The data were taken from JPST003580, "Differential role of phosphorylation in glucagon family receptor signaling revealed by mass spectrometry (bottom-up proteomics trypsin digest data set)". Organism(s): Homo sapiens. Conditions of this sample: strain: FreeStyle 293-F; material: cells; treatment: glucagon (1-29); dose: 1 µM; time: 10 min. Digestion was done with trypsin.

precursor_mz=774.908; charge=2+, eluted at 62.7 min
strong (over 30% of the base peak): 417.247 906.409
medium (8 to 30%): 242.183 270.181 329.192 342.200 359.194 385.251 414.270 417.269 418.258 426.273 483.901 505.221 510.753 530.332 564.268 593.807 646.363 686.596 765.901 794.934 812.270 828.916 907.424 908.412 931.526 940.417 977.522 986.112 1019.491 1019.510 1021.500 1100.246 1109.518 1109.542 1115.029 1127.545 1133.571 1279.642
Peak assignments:
m/z 242.183: a2
m/z 270.181: b2
m/z 417.247: b3
m/z 530.332: b4
m/z 765.901: parent-H2O++
m/z 906.409: y9
m/z 1019.491: y10
m/z 1279.642: y12
Rank 1: [+57.0215]-VLFLLGADGGC[+57.0215]ITR
P(correct): 0.40
Alternatives: none found